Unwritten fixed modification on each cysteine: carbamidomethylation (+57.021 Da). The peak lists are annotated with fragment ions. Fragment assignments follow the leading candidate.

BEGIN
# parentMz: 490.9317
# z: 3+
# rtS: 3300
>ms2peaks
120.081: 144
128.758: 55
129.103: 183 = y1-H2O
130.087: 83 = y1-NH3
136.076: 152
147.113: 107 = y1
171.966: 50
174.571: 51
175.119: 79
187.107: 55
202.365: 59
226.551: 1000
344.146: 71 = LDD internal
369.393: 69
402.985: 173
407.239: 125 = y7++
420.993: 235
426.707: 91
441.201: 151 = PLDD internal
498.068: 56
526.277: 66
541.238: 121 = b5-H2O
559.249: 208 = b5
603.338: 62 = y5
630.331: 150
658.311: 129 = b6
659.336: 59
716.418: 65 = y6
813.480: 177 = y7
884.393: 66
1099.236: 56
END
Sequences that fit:
1. GRDETVPLDDIIK | highly likely
Modifications: none
Precursor mass error: +0.5 ppm
Explained intensity: 36%
Backbone bonds with an ion: 5 of 12
Source protein: Probable threonine--tRNA ligase, cytoplasmic (FOMPIDRAFT_1026618, S8F2H6)
Protein positions: 700-712
Residues the ladder does not order: G1-T5, D9-I12

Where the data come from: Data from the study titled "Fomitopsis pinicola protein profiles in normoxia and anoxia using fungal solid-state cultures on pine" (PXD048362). This one is from Fomitopsis pinicola. Digestion enzyme: trypsin. These spectra were measured on Orbitrap Exploris 480.